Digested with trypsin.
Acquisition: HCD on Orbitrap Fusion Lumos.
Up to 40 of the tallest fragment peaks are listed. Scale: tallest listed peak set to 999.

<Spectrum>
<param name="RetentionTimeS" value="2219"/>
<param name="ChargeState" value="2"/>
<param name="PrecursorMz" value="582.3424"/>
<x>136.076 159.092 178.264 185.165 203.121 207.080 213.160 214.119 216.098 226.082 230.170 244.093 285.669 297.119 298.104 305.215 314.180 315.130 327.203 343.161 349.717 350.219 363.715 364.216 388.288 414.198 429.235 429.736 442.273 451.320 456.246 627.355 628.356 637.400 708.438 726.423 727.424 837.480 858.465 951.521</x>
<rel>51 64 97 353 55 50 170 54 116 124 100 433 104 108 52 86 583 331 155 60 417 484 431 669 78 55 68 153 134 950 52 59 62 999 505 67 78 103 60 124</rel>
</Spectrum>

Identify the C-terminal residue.
Residue: lysine (K).

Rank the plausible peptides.
- LVNEAWK(tmtpro) | confident, 98%

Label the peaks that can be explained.
y2+ 637.400, y1+ 451.320, y3+ 708.438, a2+ 185.165, int NEA 315.130, b2+ 213.160, b3+ 327.203, y5+ 951.521, int NEA-H2O 297.119, y4+ 837.480, whole tag 305.215, imm W 159.092, int VNE 343.161, int VNEA 414.198, b4+ 456.246